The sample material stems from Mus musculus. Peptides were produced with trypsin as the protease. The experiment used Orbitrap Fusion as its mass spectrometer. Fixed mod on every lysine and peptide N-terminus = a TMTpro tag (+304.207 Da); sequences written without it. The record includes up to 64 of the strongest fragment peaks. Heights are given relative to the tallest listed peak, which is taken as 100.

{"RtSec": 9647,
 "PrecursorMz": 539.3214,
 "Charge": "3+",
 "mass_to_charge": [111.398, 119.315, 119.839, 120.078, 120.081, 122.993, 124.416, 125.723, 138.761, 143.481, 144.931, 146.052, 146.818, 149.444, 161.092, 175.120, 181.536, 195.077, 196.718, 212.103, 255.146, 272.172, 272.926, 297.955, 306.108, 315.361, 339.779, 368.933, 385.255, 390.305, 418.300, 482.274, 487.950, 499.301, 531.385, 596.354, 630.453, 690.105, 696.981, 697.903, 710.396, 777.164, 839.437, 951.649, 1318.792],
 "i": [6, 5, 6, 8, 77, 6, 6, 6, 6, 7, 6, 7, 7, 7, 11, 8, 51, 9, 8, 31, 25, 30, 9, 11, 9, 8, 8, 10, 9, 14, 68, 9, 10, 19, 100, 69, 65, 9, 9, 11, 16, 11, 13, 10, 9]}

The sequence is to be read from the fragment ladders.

With a charge of 3+, the precursor at m/z 539.3214 amounts to 1614.942 Da as a neutral molecule.

In the y series, reading runs from the C-terminus and begins at water plus a proton (19.018):
y1 175.120: +156.102 = R
y2 272.172: +97.052 = P
y3 385.255: +113.083 = L/I
y4 499.301: +114.046 = N
y5 596.354: +97.053 = P
y6 710.396: +114.042 = N
y7 839.437: +129.041 = E
The last y ion falls 776.51 short of MH+, which corresponds to a gap, left open

Stepping through the b ions from the N-terminus, beginning from a proton (1.007):
b1 418.300: +417.293 = L/I with the terminal +304.21
b2 531.385: +113.085 = L/I
b3 630.453: +99.068 = V

The complement of y 839.437 lies 147.07 from b 630.453: F

Result: LIVFENPNIPR, 1614.942 Da (calculated). The steps do not tell L from I, so the letters chosen there are not shown by the ladders.

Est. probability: 99%
Fragment annotation: 531.385 b2, 120.081 immonium F, 596.354 y5, 418.300 b1, 630.453 b3, 212.103 internal NP, 272.172 y2, 255.146 y2-NH3, 499.301 y4, 710.396 y6, 390.305 a1, 839.437 y7, 385.255 y3, 482.274 y4-NH3, 175.120 y1